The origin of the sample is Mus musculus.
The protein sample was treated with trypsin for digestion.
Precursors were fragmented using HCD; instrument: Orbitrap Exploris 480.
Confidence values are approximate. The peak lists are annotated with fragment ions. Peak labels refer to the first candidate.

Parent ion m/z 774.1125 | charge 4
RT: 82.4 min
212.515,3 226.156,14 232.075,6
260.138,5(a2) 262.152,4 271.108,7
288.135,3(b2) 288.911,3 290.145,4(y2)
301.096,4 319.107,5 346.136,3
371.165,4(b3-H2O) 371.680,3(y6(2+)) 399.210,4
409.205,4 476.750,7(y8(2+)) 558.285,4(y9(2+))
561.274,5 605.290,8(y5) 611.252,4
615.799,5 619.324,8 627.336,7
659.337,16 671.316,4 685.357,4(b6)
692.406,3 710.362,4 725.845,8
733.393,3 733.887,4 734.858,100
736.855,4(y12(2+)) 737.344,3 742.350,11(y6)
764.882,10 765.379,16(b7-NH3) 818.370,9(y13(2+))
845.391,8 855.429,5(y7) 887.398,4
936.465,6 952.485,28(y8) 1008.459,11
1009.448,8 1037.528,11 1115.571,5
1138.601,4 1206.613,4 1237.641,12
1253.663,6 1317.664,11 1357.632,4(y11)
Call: WTTAPKPTM[Oxidation]ADELYDQNYPIHSVEDR
Conf.: probable
Alternative assignments: -
Precursor error: +0.8 ppm
Share of listed intensity explained: 26%
Cleavages seen: 11 of 25
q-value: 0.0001
Neutral mass: 3092.421 Da
Probably co-isolated: QTPVLYAM[Oxidation]LDHSR [z=2] - 262.15 y2 | 399.21 y3 | 845.39 y7 | 1008.46 y8 | 1317.66 y11